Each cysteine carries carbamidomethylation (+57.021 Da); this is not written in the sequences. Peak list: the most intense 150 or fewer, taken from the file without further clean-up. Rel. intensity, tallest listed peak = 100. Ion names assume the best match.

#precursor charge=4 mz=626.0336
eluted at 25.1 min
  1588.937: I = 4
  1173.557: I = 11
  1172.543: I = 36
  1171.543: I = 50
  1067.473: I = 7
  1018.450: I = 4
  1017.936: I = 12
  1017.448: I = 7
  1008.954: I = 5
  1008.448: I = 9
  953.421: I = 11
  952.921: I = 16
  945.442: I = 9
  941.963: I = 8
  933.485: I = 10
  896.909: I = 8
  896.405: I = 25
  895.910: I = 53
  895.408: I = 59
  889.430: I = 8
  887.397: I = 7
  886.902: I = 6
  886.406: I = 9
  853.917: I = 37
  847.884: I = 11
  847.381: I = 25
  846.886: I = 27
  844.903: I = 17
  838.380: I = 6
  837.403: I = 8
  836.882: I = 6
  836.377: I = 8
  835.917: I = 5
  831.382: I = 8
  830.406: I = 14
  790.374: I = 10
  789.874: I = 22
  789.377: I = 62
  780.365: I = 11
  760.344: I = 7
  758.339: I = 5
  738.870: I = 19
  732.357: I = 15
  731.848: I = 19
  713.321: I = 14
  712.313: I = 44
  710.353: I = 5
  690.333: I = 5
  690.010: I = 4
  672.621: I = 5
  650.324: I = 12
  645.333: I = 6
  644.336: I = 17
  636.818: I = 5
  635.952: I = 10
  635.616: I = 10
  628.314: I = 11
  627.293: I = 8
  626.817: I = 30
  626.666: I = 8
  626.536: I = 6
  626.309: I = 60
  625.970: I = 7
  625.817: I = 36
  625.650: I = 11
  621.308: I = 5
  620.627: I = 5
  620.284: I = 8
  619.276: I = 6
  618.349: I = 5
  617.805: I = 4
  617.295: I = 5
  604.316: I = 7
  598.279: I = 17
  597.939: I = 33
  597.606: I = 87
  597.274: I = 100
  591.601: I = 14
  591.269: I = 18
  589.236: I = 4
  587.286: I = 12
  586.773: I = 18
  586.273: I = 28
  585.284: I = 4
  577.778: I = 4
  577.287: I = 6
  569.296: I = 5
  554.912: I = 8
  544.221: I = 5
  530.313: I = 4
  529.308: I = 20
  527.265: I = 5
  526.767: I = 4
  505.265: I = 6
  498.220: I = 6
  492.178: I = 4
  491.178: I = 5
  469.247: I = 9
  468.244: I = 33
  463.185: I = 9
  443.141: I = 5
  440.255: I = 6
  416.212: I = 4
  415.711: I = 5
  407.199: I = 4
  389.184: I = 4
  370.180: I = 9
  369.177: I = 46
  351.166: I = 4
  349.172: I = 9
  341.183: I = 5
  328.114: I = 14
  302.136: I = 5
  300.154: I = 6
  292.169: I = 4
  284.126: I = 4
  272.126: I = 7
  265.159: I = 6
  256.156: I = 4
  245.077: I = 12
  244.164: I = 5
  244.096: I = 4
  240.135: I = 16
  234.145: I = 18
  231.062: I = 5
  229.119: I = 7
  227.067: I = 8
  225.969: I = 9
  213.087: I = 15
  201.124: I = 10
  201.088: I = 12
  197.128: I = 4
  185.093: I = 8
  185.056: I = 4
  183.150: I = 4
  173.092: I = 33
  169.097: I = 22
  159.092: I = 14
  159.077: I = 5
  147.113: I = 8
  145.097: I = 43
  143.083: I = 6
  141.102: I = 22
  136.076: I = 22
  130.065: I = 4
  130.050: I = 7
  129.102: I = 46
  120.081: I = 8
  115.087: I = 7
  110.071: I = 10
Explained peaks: 115.087 int(AA-CO), 129.102 y1-H2O, 136.076 immonium Y, 141.102 a2, 143.083 int(AA), 147.113 y1, 159.092 immonium W, 169.097 b2, 173.092 int(AE-CO), 185.093 int(DP-CO), 201.088 int(AE), 201.124 int(EV-CO), 213.087 int(DP), 227.067 int(ED-H2O), 229.119 int(EV), 231.062 int(DD), 240.135 b3, 244.164 y2, 245.077 int(ED), 256.156 y4-H2O^2, 265.159 y4^2, 272.126 int(AAE), 300.154 int(AEV), 328.114 int(DPD), 341.183 a4, 351.166 b4-H2O, 369.177 b4, 370.180 b4 13C, 407.199 y6-NH3^2, 415.711 y6^2, 416.212 y6^2 13C, 443.141 int(DPDD), 468.244 b5, 469.247 b5 13C, 491.178 int(PDDY), 529.308 y4, 530.313 y4 13C, 586.273 y9^2, 586.773 y9^2 13C, 597.274 y14^3, 597.606 y14^3 13C, 597.939 y14^3 13C2, 598.279 y14^3 13C3, 619.276 int(PDDYK), 635.616 y15^3, 635.952 y15^3 13C, 644.336 y5, 650.324 y10^2, 712.313 b7, 713.321 b7 13C, 731.848 y11^2, 780.365 y12-H2O^2, 789.377 y12^2, 789.874 y12^2 13C, 790.374 y12^2 13C2, 830.406 y6, 838.380 y13-NH3^2, 846.886 y13^2, 847.381 y13^2 13C, 847.884 y13^2 13C2, 886.406 y14-H2O^2, 886.902 y14-H2O^2 13C, 887.397 y14-H2O^2 13C2, 895.408 y14^2, 895.910 y14^2 13C, 896.405 y14^2 13C2, 896.909 y14^2 13C3, 945.442 y7, 952.921 y15^2, 953.421 y15^2 13C, 1008.448 y16-H2O^2, 1008.954 y16-H2O^2 13C, 1017.448 y16^2, 1171.543 y9, 1172.543 y9 13C, 1173.557 y9 13C2
Leading candidate: PAAEVEDPDDYKPEDWDERPK
Match probability: 99%
PTMs: none; Formula: C109H157N27O41; Theoretical neutral mass: 2500.1030 Da; Error: +0.9 ppm; Bonds covered: 17 of 20; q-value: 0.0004

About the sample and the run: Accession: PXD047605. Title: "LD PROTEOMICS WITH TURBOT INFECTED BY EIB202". Organism: Scophthalmus maximus. Sample conditions: material: liver lipid droplets; time: 48 hours post-injection; treatment: PBS injection (control). Digestion protease: trypsin. Instrument: Q Exactive HF; fragmentation: HCD.